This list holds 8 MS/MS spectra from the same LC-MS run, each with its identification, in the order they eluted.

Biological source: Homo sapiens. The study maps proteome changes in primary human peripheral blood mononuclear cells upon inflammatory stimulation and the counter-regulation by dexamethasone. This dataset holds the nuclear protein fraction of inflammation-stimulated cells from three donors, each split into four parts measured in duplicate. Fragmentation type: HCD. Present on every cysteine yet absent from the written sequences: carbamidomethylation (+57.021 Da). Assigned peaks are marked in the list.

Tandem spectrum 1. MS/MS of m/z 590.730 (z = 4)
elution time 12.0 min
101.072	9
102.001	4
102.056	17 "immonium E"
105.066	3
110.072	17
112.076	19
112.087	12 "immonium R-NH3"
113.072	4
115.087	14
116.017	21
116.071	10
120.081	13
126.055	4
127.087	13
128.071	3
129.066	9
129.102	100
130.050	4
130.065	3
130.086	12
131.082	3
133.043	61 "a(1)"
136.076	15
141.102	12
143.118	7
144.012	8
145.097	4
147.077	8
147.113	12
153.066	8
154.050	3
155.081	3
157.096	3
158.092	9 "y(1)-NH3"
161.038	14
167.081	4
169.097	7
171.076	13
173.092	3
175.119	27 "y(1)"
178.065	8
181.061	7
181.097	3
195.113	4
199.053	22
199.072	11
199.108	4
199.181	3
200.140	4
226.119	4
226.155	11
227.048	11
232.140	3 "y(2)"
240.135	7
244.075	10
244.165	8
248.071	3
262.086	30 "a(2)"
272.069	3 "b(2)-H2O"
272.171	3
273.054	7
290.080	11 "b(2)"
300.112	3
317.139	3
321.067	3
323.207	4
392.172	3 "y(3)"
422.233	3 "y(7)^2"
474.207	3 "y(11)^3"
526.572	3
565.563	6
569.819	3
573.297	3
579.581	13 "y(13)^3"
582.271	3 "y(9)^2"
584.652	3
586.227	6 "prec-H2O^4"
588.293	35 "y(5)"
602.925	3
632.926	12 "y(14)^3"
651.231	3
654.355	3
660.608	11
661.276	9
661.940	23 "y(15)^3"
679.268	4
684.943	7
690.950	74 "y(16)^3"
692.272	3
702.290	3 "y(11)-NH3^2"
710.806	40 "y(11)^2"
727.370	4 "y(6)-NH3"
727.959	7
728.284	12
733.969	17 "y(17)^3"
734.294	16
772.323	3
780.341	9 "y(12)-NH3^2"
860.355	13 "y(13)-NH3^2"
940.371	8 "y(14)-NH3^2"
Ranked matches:
1. CESSCCRPCCCVRPVCGR (0.99)
Neutral mass: 2358.891 Da
Residues whose order the peaks leave open: C6-R7, P8-C9, V12-R13, P14-V15

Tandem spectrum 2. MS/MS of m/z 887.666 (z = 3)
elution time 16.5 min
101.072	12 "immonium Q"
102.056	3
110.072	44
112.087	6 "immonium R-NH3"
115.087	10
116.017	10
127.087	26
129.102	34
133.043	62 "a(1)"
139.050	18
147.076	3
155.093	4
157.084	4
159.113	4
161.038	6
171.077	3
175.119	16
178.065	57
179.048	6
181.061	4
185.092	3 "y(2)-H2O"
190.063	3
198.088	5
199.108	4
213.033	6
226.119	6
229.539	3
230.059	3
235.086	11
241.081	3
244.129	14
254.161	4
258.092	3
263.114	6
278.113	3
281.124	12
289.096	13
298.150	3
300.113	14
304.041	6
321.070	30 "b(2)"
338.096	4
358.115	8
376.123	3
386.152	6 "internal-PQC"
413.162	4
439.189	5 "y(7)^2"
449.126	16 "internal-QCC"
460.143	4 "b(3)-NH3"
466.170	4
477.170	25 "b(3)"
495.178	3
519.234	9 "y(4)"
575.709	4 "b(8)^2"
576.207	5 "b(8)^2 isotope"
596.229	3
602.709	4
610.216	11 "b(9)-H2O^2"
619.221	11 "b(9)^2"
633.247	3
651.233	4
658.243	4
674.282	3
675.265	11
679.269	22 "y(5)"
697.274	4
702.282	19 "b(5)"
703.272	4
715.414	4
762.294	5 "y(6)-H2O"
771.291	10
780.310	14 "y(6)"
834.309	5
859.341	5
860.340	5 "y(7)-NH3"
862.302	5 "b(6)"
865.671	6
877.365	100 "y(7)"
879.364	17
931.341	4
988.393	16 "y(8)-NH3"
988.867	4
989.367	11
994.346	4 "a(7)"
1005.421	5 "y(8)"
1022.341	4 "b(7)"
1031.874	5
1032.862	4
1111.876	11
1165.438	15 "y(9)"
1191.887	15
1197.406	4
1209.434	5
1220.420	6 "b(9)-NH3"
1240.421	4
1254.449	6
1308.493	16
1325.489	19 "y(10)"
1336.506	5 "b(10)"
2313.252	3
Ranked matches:
1. CCRPQCCQSVCCQPTCCRPS (0.99)
Neutral mass: 2659.976 Da
Residues whose order the peaks leave open: P4-Q5, C17-S20

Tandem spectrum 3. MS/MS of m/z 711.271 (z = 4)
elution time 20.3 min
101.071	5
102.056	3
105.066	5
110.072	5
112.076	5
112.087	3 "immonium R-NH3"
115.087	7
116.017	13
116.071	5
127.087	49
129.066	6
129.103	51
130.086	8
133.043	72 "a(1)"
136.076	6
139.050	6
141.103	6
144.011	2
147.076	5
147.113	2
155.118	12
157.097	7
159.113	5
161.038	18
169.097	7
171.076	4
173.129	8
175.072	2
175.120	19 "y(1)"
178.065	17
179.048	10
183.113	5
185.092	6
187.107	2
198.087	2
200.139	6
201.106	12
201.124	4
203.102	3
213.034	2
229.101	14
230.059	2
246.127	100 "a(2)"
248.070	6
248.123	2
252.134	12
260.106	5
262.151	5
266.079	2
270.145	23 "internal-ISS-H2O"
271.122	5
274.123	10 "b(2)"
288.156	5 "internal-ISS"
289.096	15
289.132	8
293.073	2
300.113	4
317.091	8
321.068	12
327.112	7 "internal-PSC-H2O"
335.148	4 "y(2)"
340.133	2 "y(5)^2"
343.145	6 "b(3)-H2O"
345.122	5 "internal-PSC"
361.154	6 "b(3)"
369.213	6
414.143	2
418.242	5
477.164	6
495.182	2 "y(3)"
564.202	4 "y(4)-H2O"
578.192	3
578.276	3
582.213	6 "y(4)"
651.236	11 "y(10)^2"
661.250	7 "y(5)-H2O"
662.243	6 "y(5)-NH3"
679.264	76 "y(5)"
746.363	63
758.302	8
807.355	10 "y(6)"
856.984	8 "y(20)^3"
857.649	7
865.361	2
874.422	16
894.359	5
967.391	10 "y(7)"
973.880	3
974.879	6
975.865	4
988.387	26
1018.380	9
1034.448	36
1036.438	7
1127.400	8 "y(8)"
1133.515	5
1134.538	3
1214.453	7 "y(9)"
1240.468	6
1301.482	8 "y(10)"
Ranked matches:
1. CISSCCRPSCCISSCCKPSCCR (0.99)
Neutral mass: 2841.055 Da
Residues whose order the peaks leave open: C1-I2, S4-I12

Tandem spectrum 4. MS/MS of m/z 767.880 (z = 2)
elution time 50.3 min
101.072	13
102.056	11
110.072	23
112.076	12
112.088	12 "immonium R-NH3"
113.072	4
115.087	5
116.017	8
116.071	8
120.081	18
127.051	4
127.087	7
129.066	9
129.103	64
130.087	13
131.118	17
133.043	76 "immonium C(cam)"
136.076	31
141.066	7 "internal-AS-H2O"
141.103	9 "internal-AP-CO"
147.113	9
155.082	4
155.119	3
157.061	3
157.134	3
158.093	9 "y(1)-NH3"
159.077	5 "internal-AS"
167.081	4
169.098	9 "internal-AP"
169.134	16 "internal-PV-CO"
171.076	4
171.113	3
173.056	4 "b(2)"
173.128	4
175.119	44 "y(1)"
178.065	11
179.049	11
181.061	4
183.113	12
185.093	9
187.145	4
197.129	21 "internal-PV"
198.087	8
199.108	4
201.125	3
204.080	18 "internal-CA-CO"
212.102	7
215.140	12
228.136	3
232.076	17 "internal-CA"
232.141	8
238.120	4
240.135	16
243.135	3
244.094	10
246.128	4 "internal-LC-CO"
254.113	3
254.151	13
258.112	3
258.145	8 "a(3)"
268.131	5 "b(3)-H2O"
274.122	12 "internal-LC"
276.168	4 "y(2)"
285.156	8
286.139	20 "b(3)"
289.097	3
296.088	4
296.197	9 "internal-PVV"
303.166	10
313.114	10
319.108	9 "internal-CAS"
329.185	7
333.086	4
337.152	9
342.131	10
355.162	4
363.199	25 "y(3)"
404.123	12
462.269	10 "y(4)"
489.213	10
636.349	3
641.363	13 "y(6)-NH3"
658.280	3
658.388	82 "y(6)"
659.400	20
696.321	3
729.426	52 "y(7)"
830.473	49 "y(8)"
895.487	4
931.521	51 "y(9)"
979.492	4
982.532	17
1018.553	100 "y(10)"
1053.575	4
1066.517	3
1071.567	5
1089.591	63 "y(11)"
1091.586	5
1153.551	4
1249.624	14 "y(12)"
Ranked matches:
1. GDLCASTTAPVVSTR (0.99)
Neutral mass: 1533.745 Da
Residues whose order the peaks leave open: G1-D2, P10-V11

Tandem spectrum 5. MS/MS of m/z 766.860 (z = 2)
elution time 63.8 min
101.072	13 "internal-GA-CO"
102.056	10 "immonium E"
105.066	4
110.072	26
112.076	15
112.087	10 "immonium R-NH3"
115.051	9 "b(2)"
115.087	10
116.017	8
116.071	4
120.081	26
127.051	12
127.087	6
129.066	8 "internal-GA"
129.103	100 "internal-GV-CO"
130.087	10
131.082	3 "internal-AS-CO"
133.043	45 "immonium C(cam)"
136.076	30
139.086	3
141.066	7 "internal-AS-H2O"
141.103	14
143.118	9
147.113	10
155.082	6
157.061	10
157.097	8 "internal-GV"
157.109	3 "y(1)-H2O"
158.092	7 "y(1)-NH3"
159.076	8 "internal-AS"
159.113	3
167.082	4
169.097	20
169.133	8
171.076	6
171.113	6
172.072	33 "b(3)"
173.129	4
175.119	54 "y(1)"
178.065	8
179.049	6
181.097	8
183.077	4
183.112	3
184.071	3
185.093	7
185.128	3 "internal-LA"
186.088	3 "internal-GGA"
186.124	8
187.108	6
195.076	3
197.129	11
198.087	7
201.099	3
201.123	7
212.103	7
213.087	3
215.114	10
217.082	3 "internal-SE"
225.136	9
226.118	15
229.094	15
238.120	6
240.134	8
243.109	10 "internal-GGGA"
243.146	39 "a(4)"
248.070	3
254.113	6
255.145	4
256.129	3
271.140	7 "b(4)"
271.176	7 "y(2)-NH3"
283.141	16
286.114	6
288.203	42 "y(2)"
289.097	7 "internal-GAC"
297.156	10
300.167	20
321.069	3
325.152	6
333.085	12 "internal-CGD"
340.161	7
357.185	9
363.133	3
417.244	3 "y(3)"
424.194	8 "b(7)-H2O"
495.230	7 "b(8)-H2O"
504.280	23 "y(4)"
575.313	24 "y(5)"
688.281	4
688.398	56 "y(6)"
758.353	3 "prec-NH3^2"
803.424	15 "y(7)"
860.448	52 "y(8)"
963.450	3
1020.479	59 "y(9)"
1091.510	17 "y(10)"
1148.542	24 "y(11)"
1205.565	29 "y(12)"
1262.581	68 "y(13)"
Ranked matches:
1. GGGVGGGACGDLASEIR (0.99)
Neutral mass: 1531.705 Da
Residues whose order the peaks leave open: none

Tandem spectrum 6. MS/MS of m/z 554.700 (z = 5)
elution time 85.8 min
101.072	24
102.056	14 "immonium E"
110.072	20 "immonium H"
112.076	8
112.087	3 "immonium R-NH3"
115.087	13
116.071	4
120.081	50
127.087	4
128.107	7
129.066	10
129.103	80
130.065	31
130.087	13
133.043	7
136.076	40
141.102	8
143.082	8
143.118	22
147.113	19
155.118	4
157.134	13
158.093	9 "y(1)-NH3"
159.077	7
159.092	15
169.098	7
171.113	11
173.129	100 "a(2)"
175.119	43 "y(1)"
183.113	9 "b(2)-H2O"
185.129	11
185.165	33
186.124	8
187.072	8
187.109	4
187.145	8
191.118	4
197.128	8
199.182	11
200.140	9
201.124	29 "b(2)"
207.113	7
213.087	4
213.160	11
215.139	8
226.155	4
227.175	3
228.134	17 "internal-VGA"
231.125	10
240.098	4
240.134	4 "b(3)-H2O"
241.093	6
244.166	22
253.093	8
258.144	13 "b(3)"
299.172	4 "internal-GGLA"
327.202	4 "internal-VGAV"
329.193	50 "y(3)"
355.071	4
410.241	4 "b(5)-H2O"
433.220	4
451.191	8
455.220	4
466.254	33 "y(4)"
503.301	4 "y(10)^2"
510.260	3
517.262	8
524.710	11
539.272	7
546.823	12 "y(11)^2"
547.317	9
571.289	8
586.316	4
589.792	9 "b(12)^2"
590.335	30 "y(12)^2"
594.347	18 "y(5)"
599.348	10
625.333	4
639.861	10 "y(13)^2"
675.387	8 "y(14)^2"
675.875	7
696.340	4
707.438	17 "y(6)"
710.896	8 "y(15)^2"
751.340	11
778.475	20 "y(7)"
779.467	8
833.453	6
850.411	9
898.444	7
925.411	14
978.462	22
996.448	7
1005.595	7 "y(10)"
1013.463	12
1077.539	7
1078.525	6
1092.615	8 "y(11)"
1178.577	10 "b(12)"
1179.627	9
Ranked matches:
1. TVGAVVVDHEGNVAAAVSSGGLALKHPGR with an M+1 precursor (0.85)
Neutral mass: 2768.464 Da (M+1 peak)
Residues whose order the peaks leave open: T1-V2, A4-N12, V13-A14, G20-L22, P27-G28

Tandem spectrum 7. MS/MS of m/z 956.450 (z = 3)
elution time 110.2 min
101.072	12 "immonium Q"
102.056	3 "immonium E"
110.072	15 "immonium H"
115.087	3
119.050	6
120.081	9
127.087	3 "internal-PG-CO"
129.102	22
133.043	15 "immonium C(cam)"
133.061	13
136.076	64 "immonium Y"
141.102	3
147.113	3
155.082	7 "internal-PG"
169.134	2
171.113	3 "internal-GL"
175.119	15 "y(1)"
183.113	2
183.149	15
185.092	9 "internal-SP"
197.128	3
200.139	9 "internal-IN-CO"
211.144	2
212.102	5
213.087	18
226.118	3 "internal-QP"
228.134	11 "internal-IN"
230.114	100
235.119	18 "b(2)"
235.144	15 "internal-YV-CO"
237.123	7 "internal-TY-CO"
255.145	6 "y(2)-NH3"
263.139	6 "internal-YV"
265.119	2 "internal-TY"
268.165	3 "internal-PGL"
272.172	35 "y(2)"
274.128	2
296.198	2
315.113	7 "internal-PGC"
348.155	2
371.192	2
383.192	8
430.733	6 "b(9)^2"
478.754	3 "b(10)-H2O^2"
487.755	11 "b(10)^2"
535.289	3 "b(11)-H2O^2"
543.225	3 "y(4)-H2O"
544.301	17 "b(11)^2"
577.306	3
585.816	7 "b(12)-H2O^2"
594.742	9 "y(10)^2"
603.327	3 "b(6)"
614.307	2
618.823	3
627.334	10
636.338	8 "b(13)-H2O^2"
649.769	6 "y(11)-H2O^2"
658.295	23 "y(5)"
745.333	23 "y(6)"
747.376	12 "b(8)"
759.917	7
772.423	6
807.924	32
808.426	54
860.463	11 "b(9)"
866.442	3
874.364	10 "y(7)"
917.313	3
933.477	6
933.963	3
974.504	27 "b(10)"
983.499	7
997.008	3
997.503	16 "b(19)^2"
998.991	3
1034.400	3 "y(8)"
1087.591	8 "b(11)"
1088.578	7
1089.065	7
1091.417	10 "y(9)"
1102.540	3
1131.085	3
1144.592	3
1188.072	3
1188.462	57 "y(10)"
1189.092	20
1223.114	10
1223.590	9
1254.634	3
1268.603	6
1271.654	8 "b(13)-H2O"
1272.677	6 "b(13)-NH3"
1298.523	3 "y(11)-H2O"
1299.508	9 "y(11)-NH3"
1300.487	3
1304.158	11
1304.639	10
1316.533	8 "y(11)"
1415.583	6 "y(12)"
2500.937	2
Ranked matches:
1. HPTPGLSGINLTTYVQPGCESPCEPR (0.99)
Neutral mass: 2866.328 Da
Residues whose order the peaks leave open: H1-P2, T3-L6, S7-G8, T12-Y14, P22-E24

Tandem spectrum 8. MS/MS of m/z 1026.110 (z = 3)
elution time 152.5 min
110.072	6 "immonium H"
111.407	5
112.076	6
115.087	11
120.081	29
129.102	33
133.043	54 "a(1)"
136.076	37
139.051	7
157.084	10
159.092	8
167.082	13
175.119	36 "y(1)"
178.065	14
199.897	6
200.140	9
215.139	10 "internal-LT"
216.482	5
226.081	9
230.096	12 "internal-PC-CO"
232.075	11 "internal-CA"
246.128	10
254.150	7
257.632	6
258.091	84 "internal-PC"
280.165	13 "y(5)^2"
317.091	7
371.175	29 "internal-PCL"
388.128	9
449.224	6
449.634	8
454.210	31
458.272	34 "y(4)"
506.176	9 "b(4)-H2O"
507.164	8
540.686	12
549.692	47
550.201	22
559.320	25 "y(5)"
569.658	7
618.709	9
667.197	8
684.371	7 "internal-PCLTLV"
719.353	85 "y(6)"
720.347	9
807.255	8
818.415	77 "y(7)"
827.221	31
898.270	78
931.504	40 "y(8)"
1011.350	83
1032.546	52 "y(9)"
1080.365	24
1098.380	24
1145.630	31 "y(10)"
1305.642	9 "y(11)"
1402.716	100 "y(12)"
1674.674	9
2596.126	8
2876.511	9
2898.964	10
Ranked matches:
1. CEPHCCALSCCAPAPCLTLVCTPVSR (0.90)
Neutral mass: 3075.308 Da
Residues whose order the peaks leave open: C1-A14, P23-S25